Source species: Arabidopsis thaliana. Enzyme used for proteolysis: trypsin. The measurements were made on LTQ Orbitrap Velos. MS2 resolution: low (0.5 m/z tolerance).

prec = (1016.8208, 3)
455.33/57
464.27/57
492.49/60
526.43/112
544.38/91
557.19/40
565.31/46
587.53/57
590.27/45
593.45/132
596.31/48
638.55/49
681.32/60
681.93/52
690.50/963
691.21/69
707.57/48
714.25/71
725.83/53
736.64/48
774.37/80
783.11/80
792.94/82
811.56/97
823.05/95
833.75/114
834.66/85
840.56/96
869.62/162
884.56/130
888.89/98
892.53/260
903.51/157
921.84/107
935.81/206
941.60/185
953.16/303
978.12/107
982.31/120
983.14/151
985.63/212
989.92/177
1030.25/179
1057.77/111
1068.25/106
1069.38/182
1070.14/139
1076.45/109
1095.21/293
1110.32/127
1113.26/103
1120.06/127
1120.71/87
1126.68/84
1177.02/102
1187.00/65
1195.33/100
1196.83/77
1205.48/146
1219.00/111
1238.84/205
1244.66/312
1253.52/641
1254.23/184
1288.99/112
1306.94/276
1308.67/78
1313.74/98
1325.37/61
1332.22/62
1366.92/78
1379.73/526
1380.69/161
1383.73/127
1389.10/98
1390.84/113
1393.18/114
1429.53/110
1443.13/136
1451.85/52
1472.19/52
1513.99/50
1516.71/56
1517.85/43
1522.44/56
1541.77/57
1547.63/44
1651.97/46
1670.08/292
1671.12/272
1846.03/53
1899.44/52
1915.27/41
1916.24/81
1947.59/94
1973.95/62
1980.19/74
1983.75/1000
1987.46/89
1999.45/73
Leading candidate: SAAENAPGLTLASEATGQPNM(ox)SDLLEAVM(ox)K, probability 0.90
PTMs: oxidation on M21 and oxidation on M29
Calculated monoisotopic mass: 3047.4427 Da
Bond coverage: 11 of 29
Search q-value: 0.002
Precursor neutral mass: 3047.441 Da
Interpreted peaks: 455.33 b5-18; 464.27 y4; 544.38 b6; 593.45 y5; 681.32 b8-17; 690.50 y12^2+; 783.11 y14^2+; 811.56 b9; 833.75 y15^2+; 1069.38 y20^2+; 1253.52 y24^2+; 1288.99 y25^2+; 1379.73 y12; 1380.69 y12 iso1; 1383.73 b15; 1451.85 b29^2+; 1472.19 y29-18^2+; 1541.77 b17; 1547.63 y14-17